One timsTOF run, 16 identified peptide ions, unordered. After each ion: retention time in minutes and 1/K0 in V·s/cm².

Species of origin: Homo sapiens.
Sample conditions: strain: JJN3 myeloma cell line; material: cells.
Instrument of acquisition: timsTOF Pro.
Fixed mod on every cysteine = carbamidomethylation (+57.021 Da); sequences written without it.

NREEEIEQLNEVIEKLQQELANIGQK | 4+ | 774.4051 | 112.5 min | 0.968
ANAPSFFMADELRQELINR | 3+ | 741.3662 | 100.0 min | 0.893
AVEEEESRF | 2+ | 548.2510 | 42.0 min | 0.834
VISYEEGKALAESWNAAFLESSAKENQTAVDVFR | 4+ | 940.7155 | 105.8 min | 1.125
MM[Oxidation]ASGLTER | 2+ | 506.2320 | 36.7 min | 0.815
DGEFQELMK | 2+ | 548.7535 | 70.3 min | 0.848
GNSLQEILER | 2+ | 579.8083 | 73.3 min | 0.880
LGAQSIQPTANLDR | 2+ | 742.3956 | 58.5 min | 0.977
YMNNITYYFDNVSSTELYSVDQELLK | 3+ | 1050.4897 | 113.5 min | 1.074
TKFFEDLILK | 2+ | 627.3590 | 86.4 min | 0.934
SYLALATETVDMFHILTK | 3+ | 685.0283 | 112.1 min | 0.917
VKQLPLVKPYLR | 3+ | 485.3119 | 57.6 min | 0.825
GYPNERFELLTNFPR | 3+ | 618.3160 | 89.0 min | 0.830
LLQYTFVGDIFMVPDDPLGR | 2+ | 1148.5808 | 114.4 min | 1.260
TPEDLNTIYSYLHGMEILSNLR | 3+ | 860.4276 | 111.7 min | 1.012
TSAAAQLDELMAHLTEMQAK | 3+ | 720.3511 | 104.7 min | 0.916